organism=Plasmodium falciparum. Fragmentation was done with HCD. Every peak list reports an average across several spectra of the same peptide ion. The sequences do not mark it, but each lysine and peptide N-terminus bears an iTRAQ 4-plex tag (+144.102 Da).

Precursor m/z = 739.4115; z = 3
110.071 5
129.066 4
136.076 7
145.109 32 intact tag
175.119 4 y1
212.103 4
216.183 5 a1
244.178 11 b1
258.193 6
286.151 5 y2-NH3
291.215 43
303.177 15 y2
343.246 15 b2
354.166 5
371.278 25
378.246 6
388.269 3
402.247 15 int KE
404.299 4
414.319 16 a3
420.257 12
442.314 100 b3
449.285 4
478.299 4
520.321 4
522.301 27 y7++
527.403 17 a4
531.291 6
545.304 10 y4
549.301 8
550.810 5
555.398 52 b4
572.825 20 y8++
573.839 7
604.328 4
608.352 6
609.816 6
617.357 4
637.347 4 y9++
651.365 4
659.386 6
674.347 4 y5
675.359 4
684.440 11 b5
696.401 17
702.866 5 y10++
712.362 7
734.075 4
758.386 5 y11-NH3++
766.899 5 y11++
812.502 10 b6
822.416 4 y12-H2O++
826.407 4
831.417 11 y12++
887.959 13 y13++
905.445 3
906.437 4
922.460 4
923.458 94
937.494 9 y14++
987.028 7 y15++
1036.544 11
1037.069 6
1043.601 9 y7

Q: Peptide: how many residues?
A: The peptide has 16 residues.

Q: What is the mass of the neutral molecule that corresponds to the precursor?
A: 2215.213 Da; that is (m/z − 1.00728) times 3.

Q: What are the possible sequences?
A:
#1 VVVIEQMETPKELEQR, probability 0.99

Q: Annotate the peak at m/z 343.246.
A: The ion b2 accounts for m/z 343.246: the first 2 residues (VV), charge 1+.

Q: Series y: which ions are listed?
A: y1, y2, y4, y5, y7, y8, y9, y10, y11, y12, y13, y14 and y15.